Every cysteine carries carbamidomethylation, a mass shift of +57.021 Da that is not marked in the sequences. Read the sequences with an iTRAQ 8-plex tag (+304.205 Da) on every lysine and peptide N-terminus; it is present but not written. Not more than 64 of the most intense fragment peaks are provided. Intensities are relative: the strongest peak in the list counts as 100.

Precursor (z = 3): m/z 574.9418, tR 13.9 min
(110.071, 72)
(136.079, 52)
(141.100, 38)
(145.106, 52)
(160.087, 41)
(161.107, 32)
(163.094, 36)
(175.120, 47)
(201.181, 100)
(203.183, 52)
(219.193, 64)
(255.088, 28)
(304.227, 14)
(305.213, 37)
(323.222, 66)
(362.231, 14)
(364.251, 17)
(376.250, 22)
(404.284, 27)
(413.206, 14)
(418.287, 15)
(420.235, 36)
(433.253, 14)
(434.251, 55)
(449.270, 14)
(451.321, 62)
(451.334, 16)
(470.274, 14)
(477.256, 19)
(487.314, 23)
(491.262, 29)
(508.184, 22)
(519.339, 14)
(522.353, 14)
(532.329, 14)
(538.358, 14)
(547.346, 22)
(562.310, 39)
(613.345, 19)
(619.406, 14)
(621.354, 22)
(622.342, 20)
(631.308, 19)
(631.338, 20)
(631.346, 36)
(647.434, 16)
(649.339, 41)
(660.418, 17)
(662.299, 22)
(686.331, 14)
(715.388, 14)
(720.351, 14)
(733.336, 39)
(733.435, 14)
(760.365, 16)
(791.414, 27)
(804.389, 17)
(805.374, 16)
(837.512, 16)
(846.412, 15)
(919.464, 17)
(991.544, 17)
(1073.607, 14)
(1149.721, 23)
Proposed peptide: DAASAAQAAAESAER
ID confidence: 99%
Lower-ranked matches: nothing close
Modifications: only the fixed ones
Molecular formula: C62[13C]7H115N22[15N]O28
Share of listed intensity explained: 19%
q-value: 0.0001
Precursor neutral mass: 1721.804 Da
Residues whose order the peaks leave open: A10-E14
Fragment assignments: 175.120 y1 | 420.235 b1 | 491.262 b2 | 562.310 b3 | 631.338 b4-H2O | 649.339 b4 | 662.299 y6 | 733.336 y7 | 791.414 b6 | 804.389 y8 | 919.464 b7

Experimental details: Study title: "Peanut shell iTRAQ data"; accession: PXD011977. The sample is from Arachis hypogaea. The sample: run type: fraction series; material: shell; extract: high-pH reversed-phase peptide fraction; itraq channels: mixed treatment conditions. The peptides result from digestion with trypsin. What were the spectra measured on? TripleTOF 5600.